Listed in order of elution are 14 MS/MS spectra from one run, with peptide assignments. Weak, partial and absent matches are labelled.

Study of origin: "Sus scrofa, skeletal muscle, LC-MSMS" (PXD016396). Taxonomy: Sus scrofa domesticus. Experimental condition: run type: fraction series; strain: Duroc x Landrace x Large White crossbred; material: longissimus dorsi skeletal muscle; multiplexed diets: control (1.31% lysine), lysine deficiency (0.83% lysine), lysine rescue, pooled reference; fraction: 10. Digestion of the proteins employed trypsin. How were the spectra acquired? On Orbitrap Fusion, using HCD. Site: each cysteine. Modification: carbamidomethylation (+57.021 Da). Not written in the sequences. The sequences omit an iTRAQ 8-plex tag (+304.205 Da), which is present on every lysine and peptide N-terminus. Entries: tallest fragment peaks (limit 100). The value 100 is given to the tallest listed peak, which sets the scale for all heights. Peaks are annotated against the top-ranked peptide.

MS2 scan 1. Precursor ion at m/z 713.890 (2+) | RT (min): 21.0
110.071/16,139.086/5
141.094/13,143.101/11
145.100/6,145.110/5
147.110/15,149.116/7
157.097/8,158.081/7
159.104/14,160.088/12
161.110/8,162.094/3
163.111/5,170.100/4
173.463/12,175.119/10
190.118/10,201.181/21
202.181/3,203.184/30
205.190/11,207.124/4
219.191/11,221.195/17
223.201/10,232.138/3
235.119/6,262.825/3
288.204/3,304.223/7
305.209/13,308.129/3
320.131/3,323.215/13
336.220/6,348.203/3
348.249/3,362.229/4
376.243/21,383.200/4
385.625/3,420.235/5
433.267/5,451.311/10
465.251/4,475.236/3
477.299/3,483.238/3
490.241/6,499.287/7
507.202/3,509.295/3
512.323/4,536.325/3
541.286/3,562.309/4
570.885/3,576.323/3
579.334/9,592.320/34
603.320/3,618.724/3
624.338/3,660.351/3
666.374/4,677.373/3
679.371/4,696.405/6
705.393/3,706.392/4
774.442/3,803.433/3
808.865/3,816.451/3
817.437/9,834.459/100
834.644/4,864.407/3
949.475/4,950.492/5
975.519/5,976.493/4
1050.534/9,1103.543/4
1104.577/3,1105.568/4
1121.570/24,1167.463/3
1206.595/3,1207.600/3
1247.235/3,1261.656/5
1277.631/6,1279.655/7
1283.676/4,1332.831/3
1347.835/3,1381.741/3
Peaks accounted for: 175.119 -> y1 +R, 232.138 -> y2 +G, 579.334 -> y5 +PHI, 666.374 -> y6 +S, 834.459 -> y8 +PA, 949.475 -> y9 +D, 1050.534 -> y10 +T, 376.243 -> b1 +A, 477.299 -> b2 +T, 592.320 -> b3 +D, 541.286 -> b8++, 465.251 -> y4-NH3, 562.309 -> y5-NH3, 816.451 -> y8-H2O, 817.437 -> y8-NH3, 348.249 -> a1, 348.203 -> int. PHI, 490.241 -> int. PASPH, 603.320 -> int. PASPHI, 110.071 -> imm. H
Candidate sequences:
  ATDPASPHIGR picked at isotope +1 (very strong)
Modifications: only the fixed ones

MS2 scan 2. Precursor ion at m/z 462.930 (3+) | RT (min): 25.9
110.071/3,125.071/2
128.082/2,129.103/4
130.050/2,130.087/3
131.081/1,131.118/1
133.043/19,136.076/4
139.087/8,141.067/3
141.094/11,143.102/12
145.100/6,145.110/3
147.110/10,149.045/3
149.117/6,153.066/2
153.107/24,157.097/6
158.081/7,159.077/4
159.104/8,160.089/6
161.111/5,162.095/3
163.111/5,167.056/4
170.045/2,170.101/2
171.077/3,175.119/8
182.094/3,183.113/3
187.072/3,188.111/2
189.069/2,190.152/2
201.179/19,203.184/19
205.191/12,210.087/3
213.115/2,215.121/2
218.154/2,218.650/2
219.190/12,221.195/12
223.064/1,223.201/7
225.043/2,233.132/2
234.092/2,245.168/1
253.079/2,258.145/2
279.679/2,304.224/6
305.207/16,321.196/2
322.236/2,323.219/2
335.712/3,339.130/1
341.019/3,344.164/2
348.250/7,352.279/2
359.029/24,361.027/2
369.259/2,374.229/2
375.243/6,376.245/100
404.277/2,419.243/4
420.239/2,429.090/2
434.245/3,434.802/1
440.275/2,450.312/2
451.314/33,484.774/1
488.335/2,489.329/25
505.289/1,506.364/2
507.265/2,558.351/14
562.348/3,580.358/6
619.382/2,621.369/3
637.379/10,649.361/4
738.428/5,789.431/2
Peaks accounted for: 451.314 -> y1 +K, 580.358 -> y2 +E, 637.379 -> y3 +G, 738.428 -> y4 +T, 376.245 -> b1 +A, 489.329 -> b2 +L, 649.361 -> b3 +C, 562.348 -> y2-H2O, 619.382 -> y3-H2O, 789.431 -> b5-H2O, 348.250 -> a1, 621.369 -> a3, 133.043 -> imm. C(cam)
Candidate sequences:
  ALCTGEK (strong)
Modifications: only the fixed ones

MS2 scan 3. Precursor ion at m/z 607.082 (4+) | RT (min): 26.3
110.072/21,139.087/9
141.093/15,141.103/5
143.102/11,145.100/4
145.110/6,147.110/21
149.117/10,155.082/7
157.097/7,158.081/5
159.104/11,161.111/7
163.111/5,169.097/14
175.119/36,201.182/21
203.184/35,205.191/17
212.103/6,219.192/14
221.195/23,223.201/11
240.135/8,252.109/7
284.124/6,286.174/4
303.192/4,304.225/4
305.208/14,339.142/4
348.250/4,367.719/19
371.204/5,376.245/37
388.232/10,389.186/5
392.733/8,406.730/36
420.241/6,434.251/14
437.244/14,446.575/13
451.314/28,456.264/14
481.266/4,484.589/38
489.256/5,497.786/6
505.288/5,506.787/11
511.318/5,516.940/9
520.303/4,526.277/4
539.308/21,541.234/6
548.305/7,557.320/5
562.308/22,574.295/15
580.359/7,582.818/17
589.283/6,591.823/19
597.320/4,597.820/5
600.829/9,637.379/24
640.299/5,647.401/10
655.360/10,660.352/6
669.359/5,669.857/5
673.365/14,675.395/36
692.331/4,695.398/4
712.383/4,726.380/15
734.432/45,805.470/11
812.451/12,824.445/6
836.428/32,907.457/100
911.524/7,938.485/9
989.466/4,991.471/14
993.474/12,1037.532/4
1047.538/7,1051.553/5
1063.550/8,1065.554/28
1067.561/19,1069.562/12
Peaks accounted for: 451.314 -> y1 +K, 580.359 -> y2 +E, 637.379 -> y3 +G, 734.432 -> y4 +P, 367.719 -> y4++, 805.470 -> y5 +A, 434.251 -> b1 +E, 505.288 -> b2 +A, 562.308 -> b3 +G, 675.395 -> b4 +L, 812.451 -> b5 +H, 406.730 -> b5++, 911.524 -> b6 +V, 456.264 -> b6++, 506.787 -> b7++ +T, 557.320 -> b8++ +T, 600.829 -> b9++ +S, 669.359 -> b10++ +H, 446.575 -> b10+++, 726.380 -> b11++ +N, 484.589 -> b11+++, 516.940 -> b12+++ +P, 497.786 -> b7-H2O++, 548.305 -> b8-H2O++, 591.823 -> b9-H2O++, 660.352 -> b10-H2O++, 647.401 -> a4, 240.135 -> int. PAA, 284.124 -> int. PGE, 339.142 -> int. SHN, 110.072 -> imm. H, 669.857 -> b10++ isotope
Candidate sequences:
  EAGLHVTTSHNPAAPGEK picked at isotope +1 (very strong)
Modifications: only the fixed ones

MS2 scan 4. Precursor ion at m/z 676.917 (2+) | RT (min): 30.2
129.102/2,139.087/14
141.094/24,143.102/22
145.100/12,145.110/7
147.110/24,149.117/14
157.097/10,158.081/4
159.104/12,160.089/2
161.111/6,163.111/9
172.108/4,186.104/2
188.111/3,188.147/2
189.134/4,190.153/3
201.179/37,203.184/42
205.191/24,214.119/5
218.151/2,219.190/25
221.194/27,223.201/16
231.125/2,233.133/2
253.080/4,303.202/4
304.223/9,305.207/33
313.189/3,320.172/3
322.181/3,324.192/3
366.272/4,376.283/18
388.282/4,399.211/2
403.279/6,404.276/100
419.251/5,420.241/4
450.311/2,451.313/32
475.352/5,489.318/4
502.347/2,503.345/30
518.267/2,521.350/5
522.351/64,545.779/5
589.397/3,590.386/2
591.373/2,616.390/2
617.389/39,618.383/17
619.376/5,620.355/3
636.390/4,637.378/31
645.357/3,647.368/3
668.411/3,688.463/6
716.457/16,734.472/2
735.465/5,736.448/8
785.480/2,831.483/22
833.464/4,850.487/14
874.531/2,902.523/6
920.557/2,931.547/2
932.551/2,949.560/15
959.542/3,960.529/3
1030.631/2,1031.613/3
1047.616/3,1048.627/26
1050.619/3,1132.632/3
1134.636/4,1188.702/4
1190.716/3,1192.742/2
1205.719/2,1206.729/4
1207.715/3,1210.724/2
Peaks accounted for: 451.313 -> y1 +K, 522.351 -> y2 +A, 637.378 -> y3 +N[Deamidated], 736.448 -> y4 +V, 850.487 -> y5 +N, 949.560 -> y6 +V, 404.276 -> b1 +V, 503.345 -> b2 +V, 617.389 -> b3 +N, 716.457 -> b4 +V, 831.483 -> b5 +N[Deamidated], 902.523 -> b6 +A, 620.355 -> y3-NH3, 833.464 -> y5-NH3, 376.283 -> a1, 475.352 -> a2, 589.397 -> a3, 688.463 -> a4, 668.411 -> p-NH3++, 214.119 -> int. VN
Candidate sequences:
  VVNVN[Deamidated]AK (very strong)
Modifications: deamidation on N5

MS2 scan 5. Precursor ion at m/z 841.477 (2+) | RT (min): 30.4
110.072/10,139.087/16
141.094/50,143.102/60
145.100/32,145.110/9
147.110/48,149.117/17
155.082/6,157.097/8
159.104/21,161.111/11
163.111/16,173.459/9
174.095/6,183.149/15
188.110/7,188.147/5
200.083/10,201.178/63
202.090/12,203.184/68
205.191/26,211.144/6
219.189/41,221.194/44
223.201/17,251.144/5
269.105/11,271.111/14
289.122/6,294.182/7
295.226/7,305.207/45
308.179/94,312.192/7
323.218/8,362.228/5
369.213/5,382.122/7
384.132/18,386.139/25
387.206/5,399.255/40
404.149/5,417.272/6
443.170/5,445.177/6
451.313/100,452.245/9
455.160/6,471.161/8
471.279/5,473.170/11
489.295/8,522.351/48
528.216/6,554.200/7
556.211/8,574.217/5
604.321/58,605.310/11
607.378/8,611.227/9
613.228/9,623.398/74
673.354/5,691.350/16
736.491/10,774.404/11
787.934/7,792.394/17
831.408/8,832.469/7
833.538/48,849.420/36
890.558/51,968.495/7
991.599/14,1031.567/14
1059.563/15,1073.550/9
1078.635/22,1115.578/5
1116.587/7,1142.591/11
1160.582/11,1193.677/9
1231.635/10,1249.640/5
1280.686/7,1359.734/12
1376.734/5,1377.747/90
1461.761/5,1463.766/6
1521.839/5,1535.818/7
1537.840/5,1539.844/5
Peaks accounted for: 451.313 -> y1 +K, 522.351 -> y2 +A, 623.398 -> y3 +T, 736.491 -> y4 +I, 833.538 -> y5 +P, 417.272 -> y5++, 890.558 -> y6 +G, 991.599 -> y7 +T, 1078.635 -> y8 +S, 1193.677 -> y9 +D, 1280.686 -> y10 +S, 489.295 -> b2 +PS, 604.321 -> b3 +D, 691.350 -> b4 +S, 792.394 -> b5 +T, 849.420 -> b6 +G, 1059.563 -> b8 +PI, 1160.582 -> b9 +T, 1231.635 -> b10 +A, 471.279 -> b2-H2O, 673.354 -> b4-H2O, 774.404 -> b5-H2O, 831.408 -> b6-H2O, 1142.591 -> b9-H2O, 1031.567 -> a8, 832.469 -> p-H2O++, 294.182 -> int. PIT-H2O, 312.192 -> int. PIT, 369.213 -> int. TGPI
Candidate sequences:
  PSDSTGPITAK (very strong)
Modifications: only the fixed ones

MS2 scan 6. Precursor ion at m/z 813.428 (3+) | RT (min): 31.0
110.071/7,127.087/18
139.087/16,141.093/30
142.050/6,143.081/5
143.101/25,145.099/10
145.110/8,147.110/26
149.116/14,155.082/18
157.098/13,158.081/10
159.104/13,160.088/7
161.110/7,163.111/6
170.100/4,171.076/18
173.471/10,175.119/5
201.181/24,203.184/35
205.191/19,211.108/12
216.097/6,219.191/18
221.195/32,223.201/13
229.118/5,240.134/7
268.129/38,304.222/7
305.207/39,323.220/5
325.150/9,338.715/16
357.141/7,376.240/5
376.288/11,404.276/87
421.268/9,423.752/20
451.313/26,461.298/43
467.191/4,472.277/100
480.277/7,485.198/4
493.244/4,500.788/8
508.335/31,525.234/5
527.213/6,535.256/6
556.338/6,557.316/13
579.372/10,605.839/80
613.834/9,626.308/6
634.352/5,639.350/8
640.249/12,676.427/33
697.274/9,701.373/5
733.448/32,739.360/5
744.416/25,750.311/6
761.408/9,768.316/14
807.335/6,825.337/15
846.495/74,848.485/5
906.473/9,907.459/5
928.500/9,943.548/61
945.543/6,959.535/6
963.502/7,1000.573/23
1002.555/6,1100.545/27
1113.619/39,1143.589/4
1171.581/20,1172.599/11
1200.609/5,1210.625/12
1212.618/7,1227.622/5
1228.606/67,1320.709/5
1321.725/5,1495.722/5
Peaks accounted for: 451.313 -> y1 +K, 508.335 -> y2 +G, 579.372 -> y3 +A, 676.427 -> y4 +P, 338.715 -> y4++, 733.448 -> y5 +G, 846.495 -> y6 +P[Oxidation], 423.752 -> y6++, 744.416 -> b5, 1171.581 -> b9, 1228.606 -> b10 +G, 268.129 -> int. GPP[Oxidation], 325.150 -> int. GPP[Oxidation]G
Candidate sequences:
  GDIGPCGPP[Oxidation]GPPGIP[Oxidation]GPAGK (very weak)

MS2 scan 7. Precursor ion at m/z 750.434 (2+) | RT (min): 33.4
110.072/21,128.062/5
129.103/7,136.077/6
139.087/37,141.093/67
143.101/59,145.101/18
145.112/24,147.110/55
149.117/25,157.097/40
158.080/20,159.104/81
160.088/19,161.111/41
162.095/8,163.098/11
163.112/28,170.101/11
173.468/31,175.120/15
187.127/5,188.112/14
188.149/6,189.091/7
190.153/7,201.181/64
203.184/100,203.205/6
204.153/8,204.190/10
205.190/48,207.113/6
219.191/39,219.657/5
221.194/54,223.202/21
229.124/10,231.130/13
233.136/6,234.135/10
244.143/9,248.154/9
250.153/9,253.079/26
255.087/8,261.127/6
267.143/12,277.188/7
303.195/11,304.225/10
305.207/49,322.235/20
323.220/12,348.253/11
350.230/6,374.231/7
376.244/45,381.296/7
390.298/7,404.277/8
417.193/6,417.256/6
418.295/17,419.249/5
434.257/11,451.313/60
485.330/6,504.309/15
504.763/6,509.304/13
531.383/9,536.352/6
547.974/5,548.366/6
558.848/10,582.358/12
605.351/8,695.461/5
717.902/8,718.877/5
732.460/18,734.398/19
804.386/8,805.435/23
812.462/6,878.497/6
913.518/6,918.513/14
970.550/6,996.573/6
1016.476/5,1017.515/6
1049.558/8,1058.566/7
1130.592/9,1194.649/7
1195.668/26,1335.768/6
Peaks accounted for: 451.313 -> y1 +K, 582.358 -> y2 +M, 996.573 -> y6, 376.244 -> b1 +A, 504.309 -> b2 +Q, 605.351 -> b3 +T, 734.398 -> b4 +E, 805.435 -> b5 +A, 918.513 -> b6 +L, 1049.558 -> b7 +M, 878.497 -> y5-NH3, 348.253 -> a1
Candidate sequences:
  AQTEALMK (strong)
Modifications: only the fixed ones
Specificity: one end was not made by the enzyme

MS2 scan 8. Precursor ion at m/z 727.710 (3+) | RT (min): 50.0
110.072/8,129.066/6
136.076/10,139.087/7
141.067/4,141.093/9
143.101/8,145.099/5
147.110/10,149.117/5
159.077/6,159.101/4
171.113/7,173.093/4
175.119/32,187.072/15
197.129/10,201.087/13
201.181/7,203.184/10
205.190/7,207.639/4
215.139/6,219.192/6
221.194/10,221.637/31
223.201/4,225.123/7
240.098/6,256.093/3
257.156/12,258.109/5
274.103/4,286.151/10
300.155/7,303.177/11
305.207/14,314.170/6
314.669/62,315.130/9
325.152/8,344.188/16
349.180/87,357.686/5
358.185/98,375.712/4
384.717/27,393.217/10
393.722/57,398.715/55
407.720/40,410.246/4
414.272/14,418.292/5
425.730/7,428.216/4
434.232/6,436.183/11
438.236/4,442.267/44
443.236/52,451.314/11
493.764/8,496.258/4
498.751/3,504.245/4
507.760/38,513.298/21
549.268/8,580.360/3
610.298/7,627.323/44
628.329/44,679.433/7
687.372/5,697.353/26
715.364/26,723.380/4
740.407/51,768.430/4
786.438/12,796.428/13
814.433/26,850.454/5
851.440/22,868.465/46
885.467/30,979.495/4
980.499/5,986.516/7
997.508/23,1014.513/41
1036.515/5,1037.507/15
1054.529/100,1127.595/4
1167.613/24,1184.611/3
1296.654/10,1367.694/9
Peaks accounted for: 175.119 -> y1 +R, 303.177 -> y2 +Q, 627.323 -> y5 +D[Dehydrated]NL, 740.407 -> y6 +I, 868.465 -> y7 +Q, 997.508 -> y8 +E, 1054.529 -> y9 +G, 1167.613 -> y10 +L, 1296.654 -> y11 +E, 1367.694 -> y12 +A, 442.267 -> b1 +H, 221.637 -> b1++, 257.156 -> b2++ +A, 628.329 -> b3 +D, 314.669 -> b3++, 715.364 -> b4 +S, 358.185 -> b4++, 814.433 -> b5 +V, 407.720 -> b5++, 885.467 -> b6 +A, 443.236 -> b6++, 1014.513 -> b7 +E, 507.760 -> b7++, 1127.595 -> b8 +L, 1184.611 -> b9 +G, 286.151 -> y2-NH3, 610.298 -> y5-NH3, 723.380 -> y6-NH3, 850.454 -> y7-H2O, 851.440 -> y7-NH3, 425.730 -> y7-H2O++, 979.495 -> y8-H2O, 980.499 -> y8-NH3, 1036.515 -> y9-H2O, 1037.507 -> y9-NH3, 697.353 -> b4-H2O, 349.180 -> b4-H2O++, 796.428 -> b5-H2O, 398.715 -> b5-H2O++, 434.232 -> b6-H2O++, 498.751 -> b7-H2O++, 414.272 -> a1, 687.372 -> a4, 786.438 -> a5, 986.516 -> a7, 159.077 -> int. AD-CO, 171.113 -> int. VA, 173.093 -> int. AE-CO, 187.072 -> int. AD, 201.087 -> int. AE, 240.098 -> int. EQ-H2O, 256.093 -> int. ADS-H2O, 258.109 -> int. EQ, 274.103 -> int. ADS, 300.155 -> int. VAE, 314.170 -> int. AEL, 315.130 -> int. GEQ, 325.152 -> int. ID[Dehydrated]N, 438.236 -> int. ID[Dehydrated]NL, 110.072 -> imm. H
Candidate sequences:
  HADSVAELGEQID[Dehydrated]NLQR (strong)
Modifications: dehydration on D13

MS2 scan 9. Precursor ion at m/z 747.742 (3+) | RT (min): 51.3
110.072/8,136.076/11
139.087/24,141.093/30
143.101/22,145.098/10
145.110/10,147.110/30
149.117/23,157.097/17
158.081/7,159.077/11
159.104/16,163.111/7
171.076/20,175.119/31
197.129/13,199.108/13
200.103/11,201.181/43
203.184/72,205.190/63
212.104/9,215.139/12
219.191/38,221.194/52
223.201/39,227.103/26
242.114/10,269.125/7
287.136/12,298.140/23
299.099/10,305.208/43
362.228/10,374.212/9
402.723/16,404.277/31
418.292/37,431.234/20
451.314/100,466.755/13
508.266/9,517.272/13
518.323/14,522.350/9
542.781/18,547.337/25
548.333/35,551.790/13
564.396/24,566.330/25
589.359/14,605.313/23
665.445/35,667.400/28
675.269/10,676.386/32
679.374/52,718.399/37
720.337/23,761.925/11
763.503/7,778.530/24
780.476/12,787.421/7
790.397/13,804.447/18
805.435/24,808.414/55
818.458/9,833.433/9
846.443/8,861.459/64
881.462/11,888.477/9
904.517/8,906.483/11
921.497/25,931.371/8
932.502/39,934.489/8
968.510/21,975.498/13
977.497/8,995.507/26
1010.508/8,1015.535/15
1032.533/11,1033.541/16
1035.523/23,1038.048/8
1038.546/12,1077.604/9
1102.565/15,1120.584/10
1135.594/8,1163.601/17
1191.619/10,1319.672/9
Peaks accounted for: 175.119 -> y1 +R, 718.399 -> y6, 846.443 -> y7 +Q, 975.498 -> y8 +E, 362.228 -> b1 +G, 605.313 -> b3 +QD, 720.337 -> b4 +D, 833.433 -> b5 +L, 761.925 -> b8++ +KEQ, 818.458 -> b9++ +L, 1033.541 -> b13++, 287.136 -> y2-NH3, 805.435 -> a5
Candidate sequences:
  GQDDLKEQLAMVER picked at isotope +1 (moderate)

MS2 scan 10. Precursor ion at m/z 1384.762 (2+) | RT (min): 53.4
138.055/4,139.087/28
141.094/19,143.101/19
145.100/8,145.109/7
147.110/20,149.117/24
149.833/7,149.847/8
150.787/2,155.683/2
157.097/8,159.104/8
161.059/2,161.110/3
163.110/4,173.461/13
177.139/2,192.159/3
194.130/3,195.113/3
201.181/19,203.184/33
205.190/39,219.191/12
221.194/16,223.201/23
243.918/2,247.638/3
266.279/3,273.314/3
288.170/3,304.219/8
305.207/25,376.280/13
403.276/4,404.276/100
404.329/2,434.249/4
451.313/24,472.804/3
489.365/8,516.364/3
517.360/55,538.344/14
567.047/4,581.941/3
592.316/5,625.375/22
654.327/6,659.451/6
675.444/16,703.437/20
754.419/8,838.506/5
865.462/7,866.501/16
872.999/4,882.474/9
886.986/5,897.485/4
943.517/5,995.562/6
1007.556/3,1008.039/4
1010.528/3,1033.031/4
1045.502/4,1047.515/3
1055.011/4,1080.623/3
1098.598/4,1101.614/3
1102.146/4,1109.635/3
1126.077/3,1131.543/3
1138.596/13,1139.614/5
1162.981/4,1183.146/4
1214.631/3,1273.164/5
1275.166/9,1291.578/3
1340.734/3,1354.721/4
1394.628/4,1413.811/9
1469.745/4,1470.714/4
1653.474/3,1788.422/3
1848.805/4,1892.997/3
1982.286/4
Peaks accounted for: 451.313 -> y1 +K, 538.344 -> y2 +S, 625.375 -> y3 +S, 754.419 -> y4 +E, 882.474 -> y5 +Q, 995.562 -> y6 +I, 1033.031 -> y12++, 1126.077 -> y13++ +W, 404.276 -> b1 +V, 517.360 -> b2 +L, 703.437 -> b3 +W, 866.501 -> b4 +Y, 1413.811 -> b6 +KD, 886.986 -> b9++ +ETE, 943.517 -> b10++ +I, 1007.556 -> b11++ +Q, 865.462 -> y5-NH3, 376.280 -> a1, 489.365 -> a2, 675.444 -> a3, 838.506 -> a4
Candidate sequences:
  VLWYKDETEIQESSK picked at isotope +1 (very strong)
Modifications: only the fixed ones

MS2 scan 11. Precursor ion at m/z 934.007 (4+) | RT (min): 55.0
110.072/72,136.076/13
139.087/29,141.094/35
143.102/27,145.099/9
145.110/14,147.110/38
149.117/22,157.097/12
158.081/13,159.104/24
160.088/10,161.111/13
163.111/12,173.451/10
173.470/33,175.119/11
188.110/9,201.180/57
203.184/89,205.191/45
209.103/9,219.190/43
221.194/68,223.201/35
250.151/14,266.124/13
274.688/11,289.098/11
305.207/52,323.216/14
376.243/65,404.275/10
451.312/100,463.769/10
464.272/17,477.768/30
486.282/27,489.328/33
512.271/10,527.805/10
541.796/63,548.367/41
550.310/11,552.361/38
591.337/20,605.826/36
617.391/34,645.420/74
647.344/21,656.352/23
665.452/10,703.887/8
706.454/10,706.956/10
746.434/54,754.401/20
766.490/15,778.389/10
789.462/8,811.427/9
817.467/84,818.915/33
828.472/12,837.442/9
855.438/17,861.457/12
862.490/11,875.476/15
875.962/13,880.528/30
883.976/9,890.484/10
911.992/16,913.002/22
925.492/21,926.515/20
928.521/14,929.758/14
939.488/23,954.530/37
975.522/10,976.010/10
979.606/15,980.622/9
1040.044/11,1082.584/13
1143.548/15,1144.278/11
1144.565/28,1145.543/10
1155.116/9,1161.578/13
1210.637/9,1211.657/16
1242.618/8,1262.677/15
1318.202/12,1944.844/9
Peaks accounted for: 451.312 -> y1 +K, 552.361 -> y2 +T, 665.452 -> y3 +L, 766.490 -> y4 +T, 880.528 -> y5 +N, 979.606 -> y6 +V, 706.454 -> y7++ +K, 828.472 -> y9++ +ED, 928.521 -> y11++ +AE, 1155.116 -> y15++, 1211.657 -> y16++ +L, 376.243 -> b1 +A, 489.328 -> b2 +L, 617.391 -> b3 +Q, 746.434 -> b4 +E, 817.467 -> b5 +A, 954.530 -> b6 +H, 477.768 -> b6++, 1082.584 -> b7 +Q, 541.796 -> b7++, 1210.637 -> b8 +Q, 605.826 -> b8++, 656.352 -> b9++ +T, 818.915 -> b12++ +LD[Dehydrated]D, 939.488 -> b14++ +LQ, 1161.578 -> b18++, 647.344 -> b9-H2O++, 703.887 -> b10-H2O++, 929.758 -> p-NH3++++, 110.072 -> imm. H, 706.956 -> y7++ isotope
Candidate sequences:
  ALQEAHQQTLD[Dehydrated]DLQAEEDKVNTLTK (weak)
  ALQEAHQQTLDD[Dehydrated]LQAEEDKVNTLTK (weak)
  ALQEAHQQT[Dehydrated]LDDLQAEEDKVNTLTK (very weak)
The doubt is over which residue is modified.

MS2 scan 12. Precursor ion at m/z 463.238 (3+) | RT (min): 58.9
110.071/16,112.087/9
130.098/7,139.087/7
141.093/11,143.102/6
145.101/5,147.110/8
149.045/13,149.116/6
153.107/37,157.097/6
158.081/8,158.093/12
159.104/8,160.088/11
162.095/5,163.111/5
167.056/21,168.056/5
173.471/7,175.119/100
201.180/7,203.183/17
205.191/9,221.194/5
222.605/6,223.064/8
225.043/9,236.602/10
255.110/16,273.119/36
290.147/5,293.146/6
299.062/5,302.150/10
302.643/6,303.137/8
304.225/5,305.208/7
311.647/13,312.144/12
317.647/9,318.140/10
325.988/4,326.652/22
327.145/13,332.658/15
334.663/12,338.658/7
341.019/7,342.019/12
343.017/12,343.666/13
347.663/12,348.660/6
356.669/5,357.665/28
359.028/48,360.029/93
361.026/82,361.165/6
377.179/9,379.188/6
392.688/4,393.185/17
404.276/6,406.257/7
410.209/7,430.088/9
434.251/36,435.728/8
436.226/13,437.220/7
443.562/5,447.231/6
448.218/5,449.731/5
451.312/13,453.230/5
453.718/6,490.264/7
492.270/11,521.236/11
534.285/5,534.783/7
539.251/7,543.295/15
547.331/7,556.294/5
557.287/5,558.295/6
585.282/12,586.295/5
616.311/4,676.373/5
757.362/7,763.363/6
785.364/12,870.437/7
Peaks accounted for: no assignments
Candidate sequences: not identified

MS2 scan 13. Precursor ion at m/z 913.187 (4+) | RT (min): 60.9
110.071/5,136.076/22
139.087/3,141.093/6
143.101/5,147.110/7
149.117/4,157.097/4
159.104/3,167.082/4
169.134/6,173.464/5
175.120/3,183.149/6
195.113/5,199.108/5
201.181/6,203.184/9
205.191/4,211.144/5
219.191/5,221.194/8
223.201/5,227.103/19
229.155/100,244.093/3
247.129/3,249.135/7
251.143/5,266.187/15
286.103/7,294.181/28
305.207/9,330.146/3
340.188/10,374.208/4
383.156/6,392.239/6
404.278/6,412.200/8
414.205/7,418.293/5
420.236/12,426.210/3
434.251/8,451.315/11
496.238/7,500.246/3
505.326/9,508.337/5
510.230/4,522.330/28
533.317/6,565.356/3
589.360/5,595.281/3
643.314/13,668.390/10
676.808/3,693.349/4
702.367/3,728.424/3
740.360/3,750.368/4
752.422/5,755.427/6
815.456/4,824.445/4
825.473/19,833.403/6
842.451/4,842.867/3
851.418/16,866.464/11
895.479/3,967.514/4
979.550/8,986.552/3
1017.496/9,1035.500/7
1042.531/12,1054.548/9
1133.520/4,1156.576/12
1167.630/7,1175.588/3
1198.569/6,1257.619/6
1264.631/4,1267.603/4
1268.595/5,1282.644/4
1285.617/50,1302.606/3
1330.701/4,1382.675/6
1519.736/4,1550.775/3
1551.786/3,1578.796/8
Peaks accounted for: 451.315 -> y1 +K, 508.337 -> y2 +G, 728.424 -> y4 +GY, 825.473 -> y5 +P, 842.867 -> y12++, 1133.520 -> y17++, 434.251 -> b1 +E, 533.317 -> b2 +V, 693.349 -> b3 +C, 750.368 -> b4 +G, 851.418 -> b5 +T, 1035.500 -> b7 +PS, 1198.569 -> b8 +Y, 1382.675 -> b10 +LA, 833.403 -> b5-H2O, 1017.496 -> b7-H2O, 505.326 -> a2, 110.071 -> imm. H, 136.076 -> imm. Y
Candidate sequences:
  EVCGTPSYLAPEIIECSMNDDHPGYGK picked at isotope +2 (very strong)
Modifications: only the fixed ones

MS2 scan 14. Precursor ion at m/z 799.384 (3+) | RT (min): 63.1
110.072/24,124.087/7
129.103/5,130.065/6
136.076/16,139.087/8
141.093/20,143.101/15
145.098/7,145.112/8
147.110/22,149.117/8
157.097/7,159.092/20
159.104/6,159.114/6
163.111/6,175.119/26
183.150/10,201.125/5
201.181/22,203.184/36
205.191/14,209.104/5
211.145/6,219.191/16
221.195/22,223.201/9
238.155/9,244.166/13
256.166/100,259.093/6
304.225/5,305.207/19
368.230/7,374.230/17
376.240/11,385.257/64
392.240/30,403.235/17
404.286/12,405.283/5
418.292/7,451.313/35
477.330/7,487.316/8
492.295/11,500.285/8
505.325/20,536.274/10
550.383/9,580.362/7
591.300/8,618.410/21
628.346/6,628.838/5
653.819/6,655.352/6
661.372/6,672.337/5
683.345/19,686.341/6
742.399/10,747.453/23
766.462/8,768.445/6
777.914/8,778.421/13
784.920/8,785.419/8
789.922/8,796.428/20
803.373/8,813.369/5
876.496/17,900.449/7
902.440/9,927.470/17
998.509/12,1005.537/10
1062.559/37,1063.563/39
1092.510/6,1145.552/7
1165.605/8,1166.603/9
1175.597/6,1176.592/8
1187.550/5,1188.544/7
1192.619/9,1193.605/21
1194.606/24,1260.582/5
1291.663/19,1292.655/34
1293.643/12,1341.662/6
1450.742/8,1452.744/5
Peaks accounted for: 175.119 -> y1 +R, 385.257 -> y3 +PL, 500.285 -> y4 +D, 672.337 -> y6 +GD, 803.373 -> y7 +M, 902.440 -> y8 +V, 1145.552 -> y10 +GW, 536.274 -> b2 +AC, 683.345 -> b3 +F, 796.428 -> b4 +L, 927.470 -> b5 +M, 998.509 -> b6 +A, 653.819 -> b9++ +HNG, 368.230 -> y3-NH3, 778.421 -> b4-H2O, 655.352 -> a3, 110.072 -> imm. H, 159.092 -> imm. W
Candidate sequences:
  ACFLMAHNGWVMGDDPLR picked at isotope +2 (moderate)
  ACFLMAHN[Deamidated]GWVMGDDPLR picked at isotope +1 (very weak)
Either deamidation, or the instrument picked a heavier isotope.